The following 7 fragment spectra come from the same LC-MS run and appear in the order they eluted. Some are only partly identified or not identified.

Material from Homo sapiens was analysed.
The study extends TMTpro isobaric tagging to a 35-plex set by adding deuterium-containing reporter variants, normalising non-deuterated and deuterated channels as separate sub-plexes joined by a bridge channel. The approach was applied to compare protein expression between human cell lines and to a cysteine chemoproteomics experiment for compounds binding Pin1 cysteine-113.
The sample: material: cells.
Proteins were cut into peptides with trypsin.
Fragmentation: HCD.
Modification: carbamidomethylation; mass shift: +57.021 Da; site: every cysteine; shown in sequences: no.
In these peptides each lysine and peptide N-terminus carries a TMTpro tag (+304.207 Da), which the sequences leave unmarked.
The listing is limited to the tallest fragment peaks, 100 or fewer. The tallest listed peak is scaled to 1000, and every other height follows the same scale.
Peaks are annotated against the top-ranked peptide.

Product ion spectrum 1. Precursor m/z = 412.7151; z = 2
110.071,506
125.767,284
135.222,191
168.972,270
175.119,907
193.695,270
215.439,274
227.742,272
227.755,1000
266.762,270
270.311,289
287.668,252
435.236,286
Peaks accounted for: none made
Hits: no peptide assigned

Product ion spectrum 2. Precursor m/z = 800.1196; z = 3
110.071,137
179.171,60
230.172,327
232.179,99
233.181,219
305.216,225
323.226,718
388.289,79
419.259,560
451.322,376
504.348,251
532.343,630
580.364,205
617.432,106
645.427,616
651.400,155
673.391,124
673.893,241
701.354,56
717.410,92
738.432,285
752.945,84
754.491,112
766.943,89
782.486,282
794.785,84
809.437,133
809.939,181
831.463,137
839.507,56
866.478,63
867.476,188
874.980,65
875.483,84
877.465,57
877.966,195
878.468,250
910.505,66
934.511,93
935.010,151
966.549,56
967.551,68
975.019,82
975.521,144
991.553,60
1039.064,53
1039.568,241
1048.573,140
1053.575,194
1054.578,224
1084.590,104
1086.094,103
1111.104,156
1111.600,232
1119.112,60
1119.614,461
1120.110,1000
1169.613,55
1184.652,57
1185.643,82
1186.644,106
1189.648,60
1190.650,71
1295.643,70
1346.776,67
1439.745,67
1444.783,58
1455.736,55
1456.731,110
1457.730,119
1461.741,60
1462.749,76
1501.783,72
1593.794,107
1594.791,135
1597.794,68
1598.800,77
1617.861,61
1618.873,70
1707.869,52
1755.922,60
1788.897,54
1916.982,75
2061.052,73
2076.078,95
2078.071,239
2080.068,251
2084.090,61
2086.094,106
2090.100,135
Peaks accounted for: none made
Hits: none found

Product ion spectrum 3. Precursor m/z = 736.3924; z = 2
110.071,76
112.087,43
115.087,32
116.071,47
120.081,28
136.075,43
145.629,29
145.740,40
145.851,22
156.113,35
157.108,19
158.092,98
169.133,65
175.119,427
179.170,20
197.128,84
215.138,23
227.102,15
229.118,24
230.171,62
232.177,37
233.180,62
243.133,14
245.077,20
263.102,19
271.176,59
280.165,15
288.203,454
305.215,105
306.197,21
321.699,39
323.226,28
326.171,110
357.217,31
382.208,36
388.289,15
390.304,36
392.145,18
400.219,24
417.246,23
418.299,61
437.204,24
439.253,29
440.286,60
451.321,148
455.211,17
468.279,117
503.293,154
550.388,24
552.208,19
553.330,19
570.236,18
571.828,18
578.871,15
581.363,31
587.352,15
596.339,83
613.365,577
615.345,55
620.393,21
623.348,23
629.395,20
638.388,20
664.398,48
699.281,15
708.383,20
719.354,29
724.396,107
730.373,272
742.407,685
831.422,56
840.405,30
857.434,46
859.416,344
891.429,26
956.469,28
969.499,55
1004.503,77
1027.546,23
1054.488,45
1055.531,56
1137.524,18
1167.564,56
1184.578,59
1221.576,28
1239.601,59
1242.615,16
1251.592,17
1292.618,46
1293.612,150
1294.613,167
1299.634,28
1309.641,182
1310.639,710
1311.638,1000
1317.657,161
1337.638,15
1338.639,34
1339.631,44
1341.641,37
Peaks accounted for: none made
Hits: no peptide assigned

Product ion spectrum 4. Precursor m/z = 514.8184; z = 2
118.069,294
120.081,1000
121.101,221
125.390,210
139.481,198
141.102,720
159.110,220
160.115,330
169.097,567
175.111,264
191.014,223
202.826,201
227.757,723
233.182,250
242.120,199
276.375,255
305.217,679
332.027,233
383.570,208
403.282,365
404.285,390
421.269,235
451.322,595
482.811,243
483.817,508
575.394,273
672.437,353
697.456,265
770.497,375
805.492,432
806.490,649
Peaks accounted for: none made
Hits: unassigned

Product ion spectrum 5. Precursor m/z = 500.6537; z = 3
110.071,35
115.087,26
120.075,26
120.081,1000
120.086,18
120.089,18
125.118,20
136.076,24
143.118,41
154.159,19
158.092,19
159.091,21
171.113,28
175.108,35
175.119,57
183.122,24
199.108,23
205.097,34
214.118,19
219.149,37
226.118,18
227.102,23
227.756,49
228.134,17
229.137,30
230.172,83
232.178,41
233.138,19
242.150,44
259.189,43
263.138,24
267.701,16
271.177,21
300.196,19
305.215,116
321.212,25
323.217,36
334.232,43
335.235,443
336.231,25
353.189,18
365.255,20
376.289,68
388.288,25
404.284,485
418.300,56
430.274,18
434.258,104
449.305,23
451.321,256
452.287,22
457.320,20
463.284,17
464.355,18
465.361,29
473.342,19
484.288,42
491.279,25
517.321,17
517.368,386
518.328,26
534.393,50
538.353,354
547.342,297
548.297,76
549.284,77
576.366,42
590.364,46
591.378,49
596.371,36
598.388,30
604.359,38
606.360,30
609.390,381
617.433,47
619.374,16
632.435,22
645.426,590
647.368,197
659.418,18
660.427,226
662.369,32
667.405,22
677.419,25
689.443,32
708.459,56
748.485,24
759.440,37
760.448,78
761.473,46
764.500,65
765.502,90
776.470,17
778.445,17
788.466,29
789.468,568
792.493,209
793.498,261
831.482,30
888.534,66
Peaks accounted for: 120.08 = immonium F | 143.12 = int(VA-CO) | 171.11 = int(VA) | 242.15 = int(LQ) | 305.22 = cleaved tag | 376.29 = a1+ | 404.28 = b1+ | 451.32 = y1+ | 517.37 = b2+ | 538.35 = y2+ | 591.38 = y3-H2O+ | 609.39 = y3+ | 617.43 = a3+ | 645.43 = b3+ | 708.46 = y4+ | 764.50 = a4+ | 792.49 = b4+
Hits:
* VLQFVASK, probability 0.98

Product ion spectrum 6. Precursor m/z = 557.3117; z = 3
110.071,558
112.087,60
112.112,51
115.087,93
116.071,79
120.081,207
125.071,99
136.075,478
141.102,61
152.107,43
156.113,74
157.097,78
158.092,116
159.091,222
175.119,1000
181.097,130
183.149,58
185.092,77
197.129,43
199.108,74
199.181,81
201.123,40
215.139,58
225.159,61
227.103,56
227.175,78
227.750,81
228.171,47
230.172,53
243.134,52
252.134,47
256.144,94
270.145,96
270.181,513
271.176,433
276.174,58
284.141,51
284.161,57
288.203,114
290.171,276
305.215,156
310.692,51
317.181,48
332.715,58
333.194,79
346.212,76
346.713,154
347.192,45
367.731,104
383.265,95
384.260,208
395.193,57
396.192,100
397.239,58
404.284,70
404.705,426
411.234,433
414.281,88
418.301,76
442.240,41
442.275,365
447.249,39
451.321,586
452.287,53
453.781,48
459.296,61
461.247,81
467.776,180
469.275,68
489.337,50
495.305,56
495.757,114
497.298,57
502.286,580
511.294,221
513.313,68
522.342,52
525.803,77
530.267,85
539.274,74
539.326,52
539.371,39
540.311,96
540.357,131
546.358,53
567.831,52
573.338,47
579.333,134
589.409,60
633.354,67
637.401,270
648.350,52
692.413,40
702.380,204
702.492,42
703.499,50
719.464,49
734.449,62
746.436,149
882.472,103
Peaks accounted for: none made
Hits: unknown

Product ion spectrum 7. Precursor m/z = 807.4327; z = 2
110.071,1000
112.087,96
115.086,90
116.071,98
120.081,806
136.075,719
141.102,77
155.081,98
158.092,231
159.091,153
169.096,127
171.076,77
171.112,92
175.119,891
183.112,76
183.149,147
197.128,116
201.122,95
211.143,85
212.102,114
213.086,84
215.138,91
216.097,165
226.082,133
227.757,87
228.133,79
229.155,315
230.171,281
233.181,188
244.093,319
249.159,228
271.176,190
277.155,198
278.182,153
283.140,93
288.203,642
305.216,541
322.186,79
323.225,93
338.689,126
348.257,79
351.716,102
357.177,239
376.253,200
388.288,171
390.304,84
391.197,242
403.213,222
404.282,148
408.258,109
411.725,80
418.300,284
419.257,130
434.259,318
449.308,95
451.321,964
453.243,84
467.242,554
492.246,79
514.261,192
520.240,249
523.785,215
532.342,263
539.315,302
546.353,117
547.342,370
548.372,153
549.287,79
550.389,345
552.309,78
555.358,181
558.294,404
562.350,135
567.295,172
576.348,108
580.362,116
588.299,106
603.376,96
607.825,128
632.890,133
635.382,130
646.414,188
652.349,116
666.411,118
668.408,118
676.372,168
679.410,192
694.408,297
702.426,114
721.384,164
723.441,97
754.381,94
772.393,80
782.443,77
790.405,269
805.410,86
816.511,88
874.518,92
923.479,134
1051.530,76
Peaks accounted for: none made
Hits: not identified